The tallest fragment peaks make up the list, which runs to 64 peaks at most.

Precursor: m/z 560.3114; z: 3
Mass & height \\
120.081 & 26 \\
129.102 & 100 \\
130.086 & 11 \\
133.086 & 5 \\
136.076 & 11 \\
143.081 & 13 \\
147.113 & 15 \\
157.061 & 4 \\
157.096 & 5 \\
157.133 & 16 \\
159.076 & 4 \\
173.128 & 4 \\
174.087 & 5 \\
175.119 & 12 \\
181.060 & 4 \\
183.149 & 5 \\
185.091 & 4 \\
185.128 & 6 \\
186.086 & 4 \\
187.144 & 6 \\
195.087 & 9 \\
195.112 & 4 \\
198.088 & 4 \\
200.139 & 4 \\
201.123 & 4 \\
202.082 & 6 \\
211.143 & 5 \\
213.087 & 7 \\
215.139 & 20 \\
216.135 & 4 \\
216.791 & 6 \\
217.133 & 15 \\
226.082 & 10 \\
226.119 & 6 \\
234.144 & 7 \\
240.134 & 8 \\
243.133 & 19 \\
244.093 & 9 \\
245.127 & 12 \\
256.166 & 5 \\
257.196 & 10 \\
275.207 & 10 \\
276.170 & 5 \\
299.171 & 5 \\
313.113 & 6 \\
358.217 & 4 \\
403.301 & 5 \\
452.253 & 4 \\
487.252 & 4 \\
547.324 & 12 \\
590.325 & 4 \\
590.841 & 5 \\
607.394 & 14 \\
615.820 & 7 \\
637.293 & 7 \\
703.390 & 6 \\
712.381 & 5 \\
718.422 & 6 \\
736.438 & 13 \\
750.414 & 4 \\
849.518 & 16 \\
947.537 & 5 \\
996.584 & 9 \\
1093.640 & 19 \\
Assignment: AAIENSPFLEGFKKK
ID confidence: 0.99
Elemental formula: C78H123N19O22; Monoisotopic mass: 1677.9090 Da; Error: +2.0 ppm; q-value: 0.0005; Observed mass: 1677.912 Da; Residues whose order the peaks leave open: E4-N5, G11-F12
Peaks accounted for: 120.081 is Imm-F, 129.102 is y1-H2O, 130.086 is y1-NH3, 143.081 is b2, 147.113 is y1, 256.166 is b3, 257.196 is y2-H2O, 275.207 is y2, 403.301 is y3, 487.252 is int PFLE, 547.324 is y9^2, 590.841 is y10^2, 607.394 is y5, 712.381 is y12^2, 718.422 is y6-H2O, 736.438 is y6, 849.518 is y7, 996.584 is y8, 1093.640 is y9

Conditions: The digest was prepared with trypsin. The instrument was Q Exactive, and the fragmentation method was HCD.